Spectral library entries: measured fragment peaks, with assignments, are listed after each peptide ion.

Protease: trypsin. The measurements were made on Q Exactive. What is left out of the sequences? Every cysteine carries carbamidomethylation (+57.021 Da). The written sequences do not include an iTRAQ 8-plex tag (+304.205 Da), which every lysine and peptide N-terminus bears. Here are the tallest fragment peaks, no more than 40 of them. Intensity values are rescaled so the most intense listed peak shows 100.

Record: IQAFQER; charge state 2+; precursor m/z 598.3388
moz = 101.0714 I = 22 ann = immonium Q; moz = 110.0715 I = 67; moz = 112.0870 I = 16 ann = immonium R-17; moz = 139.0861 I = 20; moz = 141.0926 I = 18; moz = 141.1023 I = 14; moz = 143.1002 I = 67; moz = 145.0998 I = 27; moz = 145.1097 I = 41; moz = 147.1084 I = 26;
moz = 149.1166 I = 20; moz = 157.0966 I = 16; moz = 158.0919 I = 26 ann = y1-17; moz = 161.1100 I = 29; moz = 166.1013 I = 26; moz = 175.1186 I = 97 ann = y1; moz = 201.1828 I = 100; moz = 203.1831 I = 29; moz = 205.1899 I = 33; moz = 219.1927 I = 60;
moz = 221.1929 I = 17; moz = 304.2262 I = 18; moz = 305.2078 I = 46 ann = whole tag; moz = 376.2466 I = 58; moz = 390.2968 I = 16 ann = a1; moz = 418.2913 I = 60 ann = b1; moz = 451.3149 I = 39; moz = 489.3294 I = 22; moz = 546.3468 I = 18 ann = b2; moz = 617.3868 I = 21 ann = b3;
moz = 643.4022 I = 19; moz = 650.3245 I = 31 ann = y5; moz = 708.4315 I = 18; moz = 750.3928 I = 14; moz = 761.3517 I = 14 ann = y6-17; moz = 778.3790 I = 61 ann = y6; moz = 891.4626 I = 92; moz = 892.4828 I = 43; moz = 1049.5668 I = 16; moz = 1051.5659 I = 18
P(correct): 90%

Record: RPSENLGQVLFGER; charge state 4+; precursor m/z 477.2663
moz = 101.0711 I = 42 ann = immonium Q; moz = 102.0554 I = 11 ann = immonium E; moz = 110.0713 I = 16; moz = 129.0656 I = 10; moz = 153.1081 I = 13; moz = 158.0921 I = 17 ann = y1-17; moz = 159.0762 I = 11 ann = internal GE-28; moz = 163.0977 I = 5; moz = 165.1175 I = 10; moz = 166.1015 I = 22;
moz = 175.1188 I = 54 ann = y1; moz = 183.1124 I = 5; moz = 187.0708 I = 5 ann = internal GE; moz = 205.0961 I = 9 ann = internal FG; moz = 219.1920 I = 11; moz = 222.1181 I = 22; moz = 233.1635 I = 6; moz = 239.0947 I = 13; moz = 259.0919 I = 12; moz = 326.1435 I = 6;
moz = 344.1573 I = 5 ann = y3-17; moz = 361.1828 I = 43 ann = y3; moz = 387.7240 I = 20 ann = b4^2; moz = 430.7455 I = 12; moz = 444.7422 I = 89 ann = b5^2; moz = 451.3131 I = 17; moz = 461.3044 I = 11; moz = 487.2875 I = 34; moz = 491.2250 I = 12 ann = y4-17; moz = 501.2835 I = 41 ann = b6^2;
moz = 508.2505 I = 100 ann = y4; moz = 529.7959 I = 50 ann = b7^2; moz = 538.3080 I = 59; moz = 579.8267 I = 33; moz = 593.8242 I = 55 ann = b8^2; moz = 621.3351 I = 57 ann = y5; moz = 720.3989 I = 16 ann = y6; moz = 774.4359 I = 6 ann = b4; moz = 888.4789 I = 19 ann = b5; moz = 1058.5878 I = 20 ann = b7
P(correct): 99%

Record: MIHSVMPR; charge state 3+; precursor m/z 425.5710
moz = 101.0708 I = 8; moz = 104.0528 I = 16 ann = immonium M; moz = 110.0713 I = 100 ann = immonium H; moz = 129.1019 I = 13; moz = 130.0859 I = 9; moz = 136.0753 I = 22; moz = 139.0862 I = 14; moz = 141.1019 I = 15; moz = 143.1005 I = 29; moz = 145.0995 I = 12;
moz = 145.1092 I = 23; moz = 147.1069 I = 24; moz = 149.1162 I = 11; moz = 153.1078 I = 52; moz = 157.0970 I = 11; moz = 159.0931 I = 8; moz = 161.1102 I = 12; moz = 163.1105 I = 9; moz = 165.1170 I = 9; moz = 166.1012 I = 19;
moz = 174.1305 I = 12; moz = 175.1185 I = 15 ann = y1; moz = 201.1827 I = 51; moz = 203.1828 I = 13; moz = 205.1899 I = 16; moz = 219.1922 I = 33; moz = 221.1949 I = 10; moz = 223.2000 I = 10; moz = 255.1445 I = 13 ann = y2-17; moz = 305.2085 I = 31;
moz = 323.2199 I = 8; moz = 404.2766 I = 14; moz = 418.2946 I = 9; moz = 433.2640 I = 12; moz = 436.2488 I = 36 ann = b1; moz = 451.3148 I = 56; moz = 452.2691 I = 18; moz = 475.3155 I = 9; moz = 549.3307 I = 8 ann = b2; moz = 589.3102 I = 19 ann = y5
P(correct): 95%

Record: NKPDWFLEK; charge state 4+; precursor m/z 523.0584
moz = 103.0542 I = 7; moz = 110.0716 I = 12; moz = 129.1021 I = 7; moz = 130.0648 I = 29; moz = 132.0808 I = 8; moz = 136.0751 I = 13; moz = 139.0865 I = 10; moz = 141.0929 I = 7; moz = 143.1006 I = 15; moz = 145.1091 I = 13;
moz = 147.1083 I = 10; moz = 149.1165 I = 8; moz = 153.1075 I = 14; moz = 159.0914 I = 63 ann = immonium W; moz = 166.1012 I = 8; moz = 174.1305 I = 8; moz = 175.1180 I = 8; moz = 201.1830 I = 29; moz = 203.1838 I = 12; moz = 205.1905 I = 17;
moz = 213.0864 I = 14 ann = internal PD; moz = 219.1933 I = 23; moz = 221.1930 I = 8; moz = 223.2003 I = 11; moz = 305.2093 I = 13 ann = whole tag; moz = 399.1654 I = 6; moz = 412.2778 I = 11; moz = 419.2492 I = 13 ann = b1; moz = 426.2754 I = 46 ann = b2^2; moz = 451.3126 I = 37 ann = y1;
moz = 531.8152 I = 11; moz = 532.3164 I = 100 ann = b4^2; moz = 562.3480 I = 14 ann = y2-18; moz = 580.3564 I = 32 ann = y2; moz = 611.3555 I = 9; moz = 625.3552 I = 18 ann = b5^2; moz = 684.8917 I = 11; moz = 693.4371 I = 14 ann = y3; moz = 699.3859 I = 6; moz = 759.4272 I = 9
P(correct): 99%